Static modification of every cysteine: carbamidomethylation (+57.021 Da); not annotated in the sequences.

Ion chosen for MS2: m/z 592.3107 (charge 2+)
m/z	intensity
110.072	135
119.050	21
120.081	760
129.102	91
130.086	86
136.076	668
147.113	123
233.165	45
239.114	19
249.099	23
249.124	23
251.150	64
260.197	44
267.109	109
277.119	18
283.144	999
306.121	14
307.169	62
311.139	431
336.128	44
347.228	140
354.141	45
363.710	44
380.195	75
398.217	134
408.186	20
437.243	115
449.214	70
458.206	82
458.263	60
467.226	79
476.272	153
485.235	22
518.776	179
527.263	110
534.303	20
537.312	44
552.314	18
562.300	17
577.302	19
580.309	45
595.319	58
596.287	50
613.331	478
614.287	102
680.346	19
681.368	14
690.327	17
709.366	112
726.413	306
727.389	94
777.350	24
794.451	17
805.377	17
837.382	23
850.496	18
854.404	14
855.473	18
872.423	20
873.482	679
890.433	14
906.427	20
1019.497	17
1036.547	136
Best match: FYFLHESLK
Certainty: 99%
Modified residues: none
Calculated monoisotopic mass: 1182.6073 Da
Intensity explained: 87%
Cleavages seen: 8 of 8
Source protein: Inositol polyphosphate-5-phosphatase A (INPP5A, Q14642)
Residues: 107-115
Peak identities:
110.072	135	immonium H
119.050	21	unassigned
120.081	760	immonium F
129.102	91	y1-H2O
130.086	86	y1-NH3
136.076	668	immonium Y
147.113	123	y1
233.165	45	unassigned
239.114	19	internal-HE-CO
249.099	23	internal-HE-H2O
249.124	23	unassigned
251.150	64	internal-LH
260.197	44	y2
267.109	109	internal-HE
277.119	18	unassigned
283.144	999	a2
306.121	14	unassigned
307.169	62	y5 2+
311.139	431	b2
336.128	44	internal-HES-H2O
347.228	140	y3
354.141	45	internal-HES
363.710	44	y6 2+
380.195	75	internal-LHE
398.217	134	internal-FLH
408.186	20	unassigned
437.243	115	y7 2+
449.214	70	unassigned
458.206	82	b3
458.263	60	y4-H2O
467.226	79	internal-LHES
476.272	153	y4
485.235	22	unassigned
518.776	179	y8 2+
527.263	110	internal-FLHE
534.303	20	unassigned
537.312	44	unassigned
552.314	18	unassigned
562.300	17	unassigned
577.302	19	unassigned
580.309	45	unassigned
595.319	58	y5-H2O
596.287	50	unassigned
613.331	478	y5
614.287	102	unassigned
680.346	19	unassigned
681.368	14	unassigned
690.327	17	unassigned
709.366	112	unassigned
726.413	306	y6
727.389	94	unassigned
777.350	24	unassigned
794.451	17	unassigned
805.377	17	unassigned
837.382	23	unassigned
850.496	18	unassigned
854.404	14	unassigned
855.473	18	y7-H2O
872.423	20	unassigned
873.482	679	y7
890.433	14	unassigned
906.427	20	unassigned
1019.497	17	b8-H2O
1036.547	136	y8

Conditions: The sample was prepared from Homo sapiens. Fragmentation type: HCD.